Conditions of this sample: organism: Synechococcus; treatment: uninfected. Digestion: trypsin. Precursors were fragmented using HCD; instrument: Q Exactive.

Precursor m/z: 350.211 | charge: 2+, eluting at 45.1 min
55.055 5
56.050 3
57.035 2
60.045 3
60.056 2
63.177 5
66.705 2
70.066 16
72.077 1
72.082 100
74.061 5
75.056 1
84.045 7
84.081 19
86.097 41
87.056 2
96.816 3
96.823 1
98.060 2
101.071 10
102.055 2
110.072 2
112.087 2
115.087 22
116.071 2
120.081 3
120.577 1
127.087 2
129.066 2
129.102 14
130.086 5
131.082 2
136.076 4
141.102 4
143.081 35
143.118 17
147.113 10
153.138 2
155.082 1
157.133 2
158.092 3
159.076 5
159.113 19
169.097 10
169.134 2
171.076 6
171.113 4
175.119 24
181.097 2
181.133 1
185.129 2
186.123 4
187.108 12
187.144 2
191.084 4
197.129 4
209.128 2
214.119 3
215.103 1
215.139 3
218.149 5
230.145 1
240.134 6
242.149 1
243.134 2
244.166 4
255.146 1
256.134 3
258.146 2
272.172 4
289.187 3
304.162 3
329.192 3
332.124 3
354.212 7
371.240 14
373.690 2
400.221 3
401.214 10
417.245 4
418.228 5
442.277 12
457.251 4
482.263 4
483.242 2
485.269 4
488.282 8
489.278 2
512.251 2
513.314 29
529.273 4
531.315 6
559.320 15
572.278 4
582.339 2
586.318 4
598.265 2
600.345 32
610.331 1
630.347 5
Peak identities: 175.119 y1, 371.240 y3, 442.277 y4, 513.314 y5, 600.345 y6, 187.108 b2, 258.146 b3, 158.092 y1-NH3, 354.212 y3-NH3, 582.339 y6-H2O, 169.097 b2-H2O, 240.134 b3-H2O, 159.113 a2, 115.087 internal-AA-CO, 131.082 internal-SA-CO, 143.081 internal-AA, 159.076 internal-SA, 169.134 internal-PV-CO, 197.129 internal-PV, 60.045 Imm-S, 70.066 Imm-P, 72.082 Imm-V, 112.087 Imm-R-NH3
ID: VSAAPVR (0.98)
Elemental formula: C30H54N10O9; Explained intensity: 51%; Bond coverage: 5 of 6; Neutral mass: 698.407 Da; Residues the ladder does not order: P5-V6